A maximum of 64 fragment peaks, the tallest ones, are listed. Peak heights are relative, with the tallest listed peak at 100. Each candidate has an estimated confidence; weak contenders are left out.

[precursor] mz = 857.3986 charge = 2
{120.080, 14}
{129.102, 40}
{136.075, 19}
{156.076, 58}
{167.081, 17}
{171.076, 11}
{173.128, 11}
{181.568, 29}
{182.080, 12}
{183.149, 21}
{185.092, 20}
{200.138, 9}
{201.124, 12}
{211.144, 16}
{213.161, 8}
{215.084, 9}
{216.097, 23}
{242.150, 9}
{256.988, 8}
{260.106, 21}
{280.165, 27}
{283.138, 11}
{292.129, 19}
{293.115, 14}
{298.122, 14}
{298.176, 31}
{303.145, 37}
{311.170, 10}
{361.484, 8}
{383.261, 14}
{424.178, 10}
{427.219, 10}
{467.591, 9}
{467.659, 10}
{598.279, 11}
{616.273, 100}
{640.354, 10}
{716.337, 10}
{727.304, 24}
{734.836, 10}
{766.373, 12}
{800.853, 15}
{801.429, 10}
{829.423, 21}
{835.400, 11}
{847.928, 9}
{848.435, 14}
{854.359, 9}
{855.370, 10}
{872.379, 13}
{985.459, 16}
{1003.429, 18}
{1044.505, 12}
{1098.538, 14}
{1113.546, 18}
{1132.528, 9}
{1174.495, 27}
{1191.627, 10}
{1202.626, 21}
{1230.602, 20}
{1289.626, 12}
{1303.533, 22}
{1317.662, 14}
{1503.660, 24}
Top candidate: LPSLEGNMQQPSEFH [0.99]
Modified residues: none | Molecular formula: C74H112N20O25S | Precursor error: -0.1 ppm | Matched intensity: 51% | From protein: Vesicular inhibitory amino acid transporter (SLC32A1, Q9H598) | Order not fixed by the main ion series: G6-N7, P11-E13
Marked peaks: 156.076 -> y1, 303.145 -> y2, 616.273 -> y5, 872.379 -> y7, 1003.429 -> y8, 1174.495 -> y10, 1303.533 -> y11, 1503.660 -> y13, 800.853 -> y14^2+, 211.144 -> b2, 298.176 -> b3, 1098.538 -> b10, 727.304 -> y6-17, 855.370 -> y7-17, 280.165 -> b3-18, 183.149 -> a2, 167.081 -> int. PS-18, 173.128 -> int. SL-28, 185.092 -> int. PS, 201.124 -> int. SL, 260.106 -> int. MQ, 427.219 -> int. PSLE, 598.279 -> int. PSLEGN, 120.080 -> imm F

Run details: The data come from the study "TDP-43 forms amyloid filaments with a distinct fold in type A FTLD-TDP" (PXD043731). Sample organism: Homo sapiens. Sarkosyl-insoluble, pronase-treated TDP-43 filaments dissolved in HFIP, reduced, alkylated, chymotrypsin-digested, STAGE-tip fractionated; nanoLC C18 (HSS T3) on Orbitrap Eclipse, DDA HCD MS2. Digestion protease: chymotrypsin. Instrument: Orbitrap Eclipse (fragmentation by HCD).